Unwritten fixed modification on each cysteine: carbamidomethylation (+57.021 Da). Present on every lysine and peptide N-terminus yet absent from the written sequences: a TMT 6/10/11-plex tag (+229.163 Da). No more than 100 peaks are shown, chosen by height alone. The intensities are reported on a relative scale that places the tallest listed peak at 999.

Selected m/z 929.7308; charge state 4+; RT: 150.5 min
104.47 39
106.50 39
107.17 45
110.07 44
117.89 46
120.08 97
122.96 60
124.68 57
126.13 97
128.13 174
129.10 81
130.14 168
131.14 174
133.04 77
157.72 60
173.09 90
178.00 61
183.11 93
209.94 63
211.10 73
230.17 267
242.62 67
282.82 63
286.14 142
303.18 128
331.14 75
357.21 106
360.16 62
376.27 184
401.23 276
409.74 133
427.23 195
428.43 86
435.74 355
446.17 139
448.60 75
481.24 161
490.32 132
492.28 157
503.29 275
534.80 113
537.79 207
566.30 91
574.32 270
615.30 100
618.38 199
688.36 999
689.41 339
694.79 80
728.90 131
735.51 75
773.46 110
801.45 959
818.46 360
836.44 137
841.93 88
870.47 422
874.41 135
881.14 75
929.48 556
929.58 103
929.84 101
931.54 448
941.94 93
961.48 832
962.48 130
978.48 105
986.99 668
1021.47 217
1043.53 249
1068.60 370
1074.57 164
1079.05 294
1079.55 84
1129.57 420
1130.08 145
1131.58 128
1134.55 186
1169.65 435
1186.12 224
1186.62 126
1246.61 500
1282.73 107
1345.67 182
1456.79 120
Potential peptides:
1) AAMANLCIGDVITAIDGENTSSLTHLEAQNK | 0.99
Modified residues: only the fixed ones | Calculated mass: 3714.8963 Da | Error: -0.6 ppm | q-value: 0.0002 | Protein: PDZ and LIM domain 1 (PDLIM1, A0ABI7XWP8) | Order taken from the database: A1-M3, D16-E18, N19-T20
Peak labels: {"376.27": "y1", "490.32": "y2", "618.38": "y3", "689.41": "y4", "818.46": "y5", "931.54": "y6", "1068.60": "y7", "534.80": "y7^2", "1169.65": "y8", "1282.73": "y9", "1456.79": "y11", "728.90": "y11^2", "836.44": "y13^2", "986.99": "y16^2", "1043.53": "y17^2", "1079.05": "y18^2", "1129.57": "y19^2", "1186.12": "y20^2", "503.29": "b3", "574.32": "b4", "688.36": "b5", "801.45": "b6", "961.48": "b7", "1074.57": "b8", "1131.58": "b9", "1246.61": "b10", "1345.67": "b11", "978.48": "y16-NH3^2", "773.46": "a6", "173.09": "int TA", "286.14": "int IGD", "331.14": "int CIG", "446.17": "int CIGD", "481.24": "int THLE", "110.07": "immonium H", "133.04": "immonium C(cam)", "230.17": "whole tag", "126.13": "reporter ion", "128.13": "reporter ion", "130.14": "reporter ion", "131.14": "reporter ion", "962.48": "b7 isotope", "1079.55": "y18^2 isotope", "1130.08": "y19^2 isotope", "1186.62": "y20^2 isotope"}

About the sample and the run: The sample was prepared from Felis catus. The sample: material: kidney medulla. The protein sample was treated with trypsin for digestion. Spectra from Orbitrap Fusion Lumos.